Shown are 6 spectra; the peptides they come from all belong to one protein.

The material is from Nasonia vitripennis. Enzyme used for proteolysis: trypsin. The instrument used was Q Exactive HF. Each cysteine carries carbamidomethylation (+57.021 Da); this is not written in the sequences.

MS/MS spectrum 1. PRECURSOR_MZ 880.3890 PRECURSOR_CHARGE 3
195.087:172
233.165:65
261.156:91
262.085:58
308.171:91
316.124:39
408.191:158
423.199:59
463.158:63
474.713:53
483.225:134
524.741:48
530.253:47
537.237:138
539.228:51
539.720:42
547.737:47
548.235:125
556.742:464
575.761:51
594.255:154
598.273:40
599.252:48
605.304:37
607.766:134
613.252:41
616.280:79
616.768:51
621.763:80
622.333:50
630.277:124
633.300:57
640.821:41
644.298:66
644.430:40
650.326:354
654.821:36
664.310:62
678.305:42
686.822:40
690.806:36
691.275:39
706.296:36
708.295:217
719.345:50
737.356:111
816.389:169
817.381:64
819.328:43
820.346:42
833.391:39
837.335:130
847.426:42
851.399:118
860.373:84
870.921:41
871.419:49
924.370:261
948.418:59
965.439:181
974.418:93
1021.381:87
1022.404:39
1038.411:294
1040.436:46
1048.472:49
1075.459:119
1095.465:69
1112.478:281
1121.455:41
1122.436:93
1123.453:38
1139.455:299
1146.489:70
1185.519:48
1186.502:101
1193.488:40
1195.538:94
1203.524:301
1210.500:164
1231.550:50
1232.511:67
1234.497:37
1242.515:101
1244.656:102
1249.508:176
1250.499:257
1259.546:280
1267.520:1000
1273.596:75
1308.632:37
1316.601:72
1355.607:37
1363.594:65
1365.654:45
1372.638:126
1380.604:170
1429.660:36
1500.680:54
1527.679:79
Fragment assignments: 261.156 = y2 +NK | 408.191 = y3 +M[Oxidation] | 594.255 = y5 +GE | 708.295 = y6 +N | 837.335 = y7 +E | 924.370 = y8 +S | 1038.411 = y9 +N | 1139.455 = y10 +T | 1210.500 = y11 +A | 1267.520 = y12 +G | 1380.604 = y13 +I | 690.806 = y13 2+ | 1527.679 = y14 +F | 195.087 = b2 +GH | 308.171 = b3 +L | 423.199 = b4 +D | 537.237 = b5 +N | 650.326 = b6 +I | 737.356 = b7 +S | 851.399 = b8 +N | 965.439 = b9 +N | 483.225 = b9 2+ | 1112.478 = b10 +M[Oxidation] | 556.742 = b10 2+ | 1259.546 = b11 +F | 630.277 = b11 2+ | 1372.638 = b12 +I | 686.822 = b12 2+ | 1429.660 = b13 +G | 1500.680 = b14 +A | 530.253 = y5-CH4SO | 644.298 = y6-CH4SO | 691.275 = y6-NH3 | 819.328 = y7-H2O | 860.373 = y8-CH4SO | 974.418 = y9-CH4SO | 1021.381 = y9-NH3 | 1075.459 = y10-CH4SO | 1121.455 = y10-H2O | 1122.436 = y10-NH3 | 1203.524 = y12-CH4SO | 1249.508 = y12-H2O | 1250.499 = y12-NH3 | 1316.601 = y13-CH4SO | 633.300 = b6-NH3 | 719.345 = b7-H2O | 833.391 = b8-H2O | 948.418 = b9-NH3 | 474.713 = b9-NH3 2+ | 1048.472 = b10-CH4SO | 547.737 = b10-H2O 2+ | 1242.515 = b11-NH3 | 621.763 = b11-NH3 2+ | 1308.632 = b12-CH4SO | 1355.607 = b12-NH3 | 678.305 = b12-NH3 2+ | 1365.654 = b13-CH4SO | 622.333 = a6 | 1231.550 = a11 | 262.085 = internal NM[Oxidation] | 316.124 = internal SNN | 463.158 = internal SNNM[Oxidation]
Best candidate: GHLDNISNNM[Oxidation]FIGATNSENGEM[Oxidation]NK 0.99

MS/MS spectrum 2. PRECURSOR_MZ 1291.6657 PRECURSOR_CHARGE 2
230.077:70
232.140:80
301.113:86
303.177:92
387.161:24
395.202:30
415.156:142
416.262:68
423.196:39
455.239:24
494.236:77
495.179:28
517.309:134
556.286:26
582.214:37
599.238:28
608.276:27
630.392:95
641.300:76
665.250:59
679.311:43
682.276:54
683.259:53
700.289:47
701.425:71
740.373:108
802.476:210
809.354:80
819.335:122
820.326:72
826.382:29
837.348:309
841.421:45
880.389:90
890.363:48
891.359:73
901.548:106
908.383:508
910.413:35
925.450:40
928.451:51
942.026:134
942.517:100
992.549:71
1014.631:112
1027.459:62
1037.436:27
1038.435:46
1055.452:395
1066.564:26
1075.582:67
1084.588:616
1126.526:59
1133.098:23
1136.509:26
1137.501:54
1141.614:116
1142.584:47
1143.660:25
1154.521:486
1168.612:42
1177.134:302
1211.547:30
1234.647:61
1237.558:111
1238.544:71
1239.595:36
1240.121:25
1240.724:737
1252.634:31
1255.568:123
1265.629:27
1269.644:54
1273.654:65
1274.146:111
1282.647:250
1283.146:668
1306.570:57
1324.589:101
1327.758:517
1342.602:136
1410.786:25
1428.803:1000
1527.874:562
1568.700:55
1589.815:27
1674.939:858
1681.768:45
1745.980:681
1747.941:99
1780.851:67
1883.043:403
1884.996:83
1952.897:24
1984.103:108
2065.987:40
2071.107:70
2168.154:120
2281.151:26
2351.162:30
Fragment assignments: 232.140 = y2 +GR | 303.177 = y3 +A | 416.262 = y4 +L | 517.309 = y5 +T | 630.392 = y6 +L | 701.425 = y7 +A | 802.476 = y8 +T | 901.548 = y9 +V | 1014.631 = y10 +L | 1143.660 = y11 +E | 1240.724 = y12 +P | 1327.758 = y13 +S | 1428.803 = y14 +T | 1527.874 = y15 +V | 1674.939 = y16 +F | 1745.980 = y17 +A | 1883.043 = y18 +H | 942.026 = y18 2+ | 1984.103 = y19 +T | 992.549 = y19 2+ | 2071.107 = y20 +S | 2168.154 = y21 +P | 1084.588 = y21 2+ | 1141.614 = y22 2+ +N | 1177.134 = y23 2+ +A | 1234.647 = y24 2+ +D | 230.077 = b2 +ND | 301.113 = b3 +A | 415.156 = b4 +N | 599.238 = b6 +PS | 700.289 = b7 +T | 837.348 = b8 +H | 908.383 = b9 +A | 1055.452 = b10 +F | 1154.521 = b11 +V | 1255.568 = b12 +T | 1342.602 = b13 +S | 1568.700 = b15 +PE | 1681.768 = b16 +L | 1780.851 = b17 +V | 2351.162 = b23 | 1410.786 = y14-H2O | 1075.582 = y21-H2O 2+ | 1133.098 = y22-NH3 2+ | 1168.612 = y23-NH3 2+ | 495.179 = b5-NH3 | 582.214 = b6-NH3 | 682.276 = b7-H2O | 683.259 = b7-NH3 | 819.335 = b8-H2O | 820.326 = b8-NH3 | 891.359 = b9-NH3 | 1037.436 = b10-H2O | 1038.435 = b10-NH3 | 1136.509 = b11-H2O | 1137.501 = b11-NH3 | 1237.558 = b12-H2O | 1238.544 = b12-NH3 | 1324.589 = b13-H2O | 387.161 = a4 | 809.354 = a8 | 880.389 = a9 | 1027.459 = a10 | 1126.526 = a11 | 1282.647 = prec-H2O 2+ | 1283.146 = prec-NH3 2+ | 423.196 = internal PSTH | 455.239 = internal HAFV | 494.236 = internal PSTHA | 641.300 = internal PSTHAF
Best candidate: NDANPSTHAFVTSPELVTALTLAGR 0.99

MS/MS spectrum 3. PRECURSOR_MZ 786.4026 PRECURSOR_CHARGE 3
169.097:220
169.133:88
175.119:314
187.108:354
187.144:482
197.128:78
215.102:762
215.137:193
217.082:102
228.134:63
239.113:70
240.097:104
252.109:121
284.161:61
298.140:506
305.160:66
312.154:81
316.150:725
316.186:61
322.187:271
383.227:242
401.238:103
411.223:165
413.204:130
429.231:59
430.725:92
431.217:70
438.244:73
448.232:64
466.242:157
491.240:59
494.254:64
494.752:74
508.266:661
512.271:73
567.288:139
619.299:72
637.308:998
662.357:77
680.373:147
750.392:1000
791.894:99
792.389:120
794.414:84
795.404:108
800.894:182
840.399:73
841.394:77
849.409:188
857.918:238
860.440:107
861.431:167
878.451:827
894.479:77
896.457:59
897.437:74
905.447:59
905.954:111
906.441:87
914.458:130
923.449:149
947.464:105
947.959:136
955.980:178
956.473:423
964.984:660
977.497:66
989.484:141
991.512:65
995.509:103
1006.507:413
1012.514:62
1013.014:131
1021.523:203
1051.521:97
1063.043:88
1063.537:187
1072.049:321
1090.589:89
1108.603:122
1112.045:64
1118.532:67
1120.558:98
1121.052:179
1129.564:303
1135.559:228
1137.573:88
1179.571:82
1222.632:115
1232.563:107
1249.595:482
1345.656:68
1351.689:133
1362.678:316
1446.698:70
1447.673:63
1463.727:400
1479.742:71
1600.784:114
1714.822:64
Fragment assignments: 175.119 = y1 +R | 322.187 = y2 +F | 508.266 = y3 +W | 637.308 = y4 +E | 750.392 = y5 +I | 878.451 = y6 +Q | 1006.507 = y7 +Q | 1135.559 = y8 +E | 1249.595 = y9 +N | 1362.678 = y10 +L | 1463.727 = y11 +T | 1600.784 = y12 +H | 800.894 = y12 2+ | 1714.822 = y13 +N | 857.918 = y13 2+ | 914.458 = y14 2+ +L | 964.984 = y15 2+ +T | 1021.523 = y16 2+ +I | 1072.049 = y17 2+ +T | 1129.564 = y18 2+ +D | 215.102 = b2 +VD | 316.150 = b3 +T | 429.231 = b4 +I | 995.509 = b9 | 1108.603 = b10 +L | 1222.632 = b11 +N | 1351.689 = b12 +E | 1479.742 = b13 +Q | 305.160 = y2-NH3 | 491.240 = y3-NH3 | 619.299 = y4-H2O | 860.440 = y6-H2O | 861.431 = y6-NH3 | 430.725 = y6-H2O 2+ | 431.217 = y6-NH3 2+ | 989.484 = y7-NH3 | 494.752 = y7-H2O 2+ | 1118.532 = y8-NH3 | 1232.563 = y9-NH3 | 1345.656 = y10-NH3 | 1446.698 = y11-NH3 | 791.894 = y12-H2O 2+ | 792.389 = y12-NH3 2+ | 849.409 = y13-NH3 2+ | 905.447 = y14-H2O 2+ | 905.954 = y14-NH3 2+ | 955.980 = y15-H2O 2+ | 956.473 = y15-NH3 2+ | 1012.514 = y16-H2O 2+ | 1013.014 = y16-NH3 2+ | 1063.043 = y17-H2O 2+ | 1063.537 = y17-NH3 2+ | 1120.558 = y18-H2O 2+ | 1121.052 = y18-NH3 2+ | 298.140 = b3-H2O | 411.223 = b4-H2O | 512.271 = b5-H2O | 977.497 = b9-H2O | 1090.589 = b10-H2O | 795.404 = b14-H2O 2+ | 187.108 = a2 | 401.238 = a4 | 187.144 = internal TI-CO | 197.128 = internal TI-H2O | 215.137 = internal TI | 217.082 = internal DT | 228.134 = internal LN | 239.113 = internal HT | 252.109 = internal NH | 316.186 = internal TIT | 466.242 = internal TLNH
Best candidate: VDTITLNHTLNEQQIEWFR 0.99

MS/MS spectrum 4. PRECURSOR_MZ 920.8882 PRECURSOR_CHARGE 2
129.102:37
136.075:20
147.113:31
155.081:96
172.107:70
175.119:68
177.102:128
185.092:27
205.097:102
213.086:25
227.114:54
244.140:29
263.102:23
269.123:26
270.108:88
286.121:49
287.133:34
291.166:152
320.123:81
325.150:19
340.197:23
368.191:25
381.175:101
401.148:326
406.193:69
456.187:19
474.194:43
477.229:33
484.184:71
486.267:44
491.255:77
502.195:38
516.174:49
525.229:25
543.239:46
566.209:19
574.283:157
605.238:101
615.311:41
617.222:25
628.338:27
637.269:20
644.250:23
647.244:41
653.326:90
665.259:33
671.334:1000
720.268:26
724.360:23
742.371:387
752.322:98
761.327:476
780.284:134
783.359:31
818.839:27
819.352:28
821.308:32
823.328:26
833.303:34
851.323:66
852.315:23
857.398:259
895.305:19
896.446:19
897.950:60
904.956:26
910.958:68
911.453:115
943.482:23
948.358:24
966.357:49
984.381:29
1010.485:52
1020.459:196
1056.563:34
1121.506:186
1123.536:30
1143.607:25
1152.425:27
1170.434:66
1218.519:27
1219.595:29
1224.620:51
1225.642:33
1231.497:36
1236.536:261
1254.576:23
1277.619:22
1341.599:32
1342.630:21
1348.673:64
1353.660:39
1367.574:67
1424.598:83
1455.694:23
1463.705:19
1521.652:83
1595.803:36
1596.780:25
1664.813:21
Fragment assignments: 147.113 = y1 +K | 291.166 = y3 +GS | 406.193 = y4 +D | 477.229 = y5 +A | 574.283 = y6 +P | 671.334 = y7 +P | 742.371 = y8 +A | 857.398 = y9 +D | 1020.459 = y10 +Y | 1121.506 = y11 +T | 1236.536 = y12 +D | 1367.574 = y13 +M | 1424.598 = y14 +G | 1521.652 = y15 +P | 761.327 = y15 2+ | 818.839 = y16 2+ +D | 205.097 = b2 +GF | 320.123 = b3 +D | 474.194 = b5 +PG | 605.238 = b6 +M | 720.268 = b7 +D | 821.308 = b8 +T | 984.381 = b9 +Y | 1170.434 = b11 +DA | 129.102 = y1-H2O | 653.326 = y7-H2O | 724.360 = y8-H2O | 1218.519 = y12-H2O | 752.322 = y15-H2O 2+ | 456.187 = b5-H2O | 966.357 = b9-H2O | 1152.425 = b11-H2O | 177.102 = a2 | 155.081 = internal PG | 185.092 = internal DP-CO | 213.086 = internal DP | 263.102 = internal FD | 270.108 = internal DPG | 286.121 = internal PGM | 381.175 = internal DAPP | 401.148 = internal DPGM | 502.195 = internal PGMDT | 525.229 = internal PPADGS | 665.259 = internal PGMDTY | 136.075 = imm(Y)
Best candidate: GFDPGMDTYDAPPADGSK 0.99
Probably co-isolated: SRLEETINLYETSQR, 2+, precursor 919.96. Ions: 175.119 = y1 | 244.140 = b2 | 486.267 = b4 | 491.255 = y4 | 615.311 = b5 | 783.359 = y6 | 896.446 = y7 | 943.482 = b8 | 1010.485 = y8 | 1056.563 = b9 | 1224.620 = y10 | 1348.673 = b11 | 1353.660 = y11 | 1664.813 = b14

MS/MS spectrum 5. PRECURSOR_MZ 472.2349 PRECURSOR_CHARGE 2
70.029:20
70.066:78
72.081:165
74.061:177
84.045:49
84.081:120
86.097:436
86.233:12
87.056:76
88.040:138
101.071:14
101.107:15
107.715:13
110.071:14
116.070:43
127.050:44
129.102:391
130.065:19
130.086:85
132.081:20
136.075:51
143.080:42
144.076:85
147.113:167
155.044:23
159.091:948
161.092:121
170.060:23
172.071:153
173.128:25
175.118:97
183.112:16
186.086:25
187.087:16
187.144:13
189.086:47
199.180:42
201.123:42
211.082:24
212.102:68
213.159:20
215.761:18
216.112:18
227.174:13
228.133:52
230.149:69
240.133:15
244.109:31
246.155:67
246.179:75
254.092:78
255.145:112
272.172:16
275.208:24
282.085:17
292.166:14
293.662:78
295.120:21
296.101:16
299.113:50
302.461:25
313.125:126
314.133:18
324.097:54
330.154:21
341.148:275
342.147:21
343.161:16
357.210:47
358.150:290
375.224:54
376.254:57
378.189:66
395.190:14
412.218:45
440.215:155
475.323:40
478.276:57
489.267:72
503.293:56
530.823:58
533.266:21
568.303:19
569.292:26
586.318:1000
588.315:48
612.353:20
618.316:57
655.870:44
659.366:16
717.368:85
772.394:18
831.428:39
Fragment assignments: 147.113 = y1 +K | 246.179 = y2 +V | 375.224 = y3 +E | 489.267 = y4 +N | 586.318 = y5 +P | 293.662 = y5 2+ | 772.394 = y6 +W | 172.071 = b2 +NG | 358.150 = b3 +W | 129.102 = y1-H2O | 130.086 = y1-NH3 | 357.210 = y3-H2O | 568.303 = y5-H2O | 569.292 = y5-NH3 | 378.189 = y6-NH3 2+ | 155.044 = b2-NH3 | 87.056 = a1 | 144.076 = a2 | 330.154 = a3 | 212.102 = internal PN | 216.112 = internal GW-CO | 244.109 = internal GW | 343.161 = internal NEV | 440.215 = internal PNEV | 70.066 = imm(P) | 72.081 = imm(V) | 84.045 = imm(E-H2O) | 84.081 = imm(K-NH3) | 101.107 = imm(K) | 159.091 = imm(W)
Best candidate: NGWPNEVK 0.99

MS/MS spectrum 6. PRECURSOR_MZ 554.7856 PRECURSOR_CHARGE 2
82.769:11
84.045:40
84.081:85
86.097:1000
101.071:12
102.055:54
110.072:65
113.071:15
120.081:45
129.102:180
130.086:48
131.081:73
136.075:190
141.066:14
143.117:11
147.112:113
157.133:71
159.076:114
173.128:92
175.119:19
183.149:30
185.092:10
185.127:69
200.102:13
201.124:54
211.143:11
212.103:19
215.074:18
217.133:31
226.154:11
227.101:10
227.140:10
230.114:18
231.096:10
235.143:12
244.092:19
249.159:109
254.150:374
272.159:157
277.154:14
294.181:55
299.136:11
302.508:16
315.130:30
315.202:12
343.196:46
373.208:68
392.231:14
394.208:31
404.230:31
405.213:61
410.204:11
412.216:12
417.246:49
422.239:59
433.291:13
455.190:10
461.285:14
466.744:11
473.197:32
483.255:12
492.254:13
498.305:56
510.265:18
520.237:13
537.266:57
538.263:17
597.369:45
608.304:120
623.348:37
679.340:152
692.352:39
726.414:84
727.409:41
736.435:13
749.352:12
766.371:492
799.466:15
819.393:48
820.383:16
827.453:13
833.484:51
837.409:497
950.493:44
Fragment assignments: 147.112 = y1 +K | 294.181 = y2 +F | 422.239 = y3 +Q | 537.266 = y4 +D | 608.304 = y5 +A | 679.340 = y6 +A | 766.371 = y7 +S | 837.409 = y8 +A | 950.493 = y9 +I | 159.076 = b2 +AS | 272.159 = b3 +I | 343.196 = b4 +A | 129.102 = y1-H2O | 130.086 = y1-NH3 | 277.154 = y2-NH3 | 404.230 = y3-H2O | 405.213 = y3-NH3 | 520.237 = y4-NH3 | 749.352 = y7-NH3 | 819.393 = y8-H2O | 820.383 = y8-NH3 | 410.204 = y8-H2O 2+ | 466.744 = y9-H2O 2+ | 510.265 = y10-H2O 2+ | 141.066 = b2-H2O | 254.150 = b3-H2O | 412.216 = b5-H2O | 483.255 = b6-H2O | 131.081 = a2 | 315.202 = a4 | 157.133 = internal IA-CO | 173.128 = internal SI-CO | 185.127 = internal IA | 201.124 = internal SI | 212.103 = internal ASA-H2O | 230.114 = internal ASA | 244.092 = internal DQ | 315.130 = internal ADQ | 84.045 = imm(Q-NH3) | 84.081 = imm(K-NH3) | 86.097 = imm(L/I) | 101.071 = imm(Q) | 120.081 = imm(F)
Best candidate: ASIASAADQFK 0.99
Probably co-isolated: LREVVETPLLHPEK, 3+, precursor 553.99. Ions: 373.208 = y3 | 498.305 = b4 | 597.369 = b5 | 623.348 = y5 | 726.414 = b6 | 736.435 = y6 | 833.484 = y7

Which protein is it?
Aconitate hydratase, mitochondrial (A0A7M7IW42).

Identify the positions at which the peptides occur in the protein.
ASIASAADQFK (318-328), NGWPNEVK (377-384), NDANPSTHAFVTSPELVTALTLAGR (486-510), GFDPGMDTYDAPPADGSK (542-559), GHLDNISNNMFIGATNSENGEMNK (614-637), VDTITLNHTLNEQQIEWFR (755-773).

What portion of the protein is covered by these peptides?
They account for 105 of the protein's 788 residues (13%).